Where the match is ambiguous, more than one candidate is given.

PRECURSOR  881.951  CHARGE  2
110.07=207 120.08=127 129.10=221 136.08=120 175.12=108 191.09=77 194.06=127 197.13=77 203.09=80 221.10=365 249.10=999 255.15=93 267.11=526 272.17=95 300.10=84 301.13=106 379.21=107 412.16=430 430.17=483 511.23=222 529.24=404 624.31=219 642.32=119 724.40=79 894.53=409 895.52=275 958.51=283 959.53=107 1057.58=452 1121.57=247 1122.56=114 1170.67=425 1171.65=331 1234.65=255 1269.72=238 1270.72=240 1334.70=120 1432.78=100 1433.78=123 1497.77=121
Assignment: (+42.01)-SHYVLYGLVAAM(+15.99)QPR
Certainty: fairly confident
Elemental formula: C80H123N21O22S | Calculated mass: 1761.8872 Da | Explained intensity: 58% | Bonds covered: 7 of 14 | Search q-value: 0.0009 | Protein match: 26S proteasome non-ATPase regulatory subunit 2 (PSMD2, Q13200) | Protein's organism: Homo sapiens | Observed mass: 1761.887 Da | Residues whose order the peaks leave open: S1-H2, G7-Q13
Peak assignments: imm H 110.07; imm Y 136.08; y_1 175.12; b_2-H2O 249.10; y_2-NH3 255.15; b_2 267.11; y_2 272.17; internal HY 301.13; b_3-H2O 412.16; b_3 430.17; b_4-H2O 511.23; b_4 529.24; b_5-H2O 624.31; b_5 642.32; y_9 958.51; y_10 1121.57; y_11 1234.65; y_12-CH4SO 1269.72; y_12-CH4SO 13C 1270.72

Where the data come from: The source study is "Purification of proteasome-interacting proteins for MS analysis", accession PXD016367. Species sampled: Homo sapiens. Digestion enzyme: trypsin. Spectra were recorded on Q Exactive using HCD fragmentation.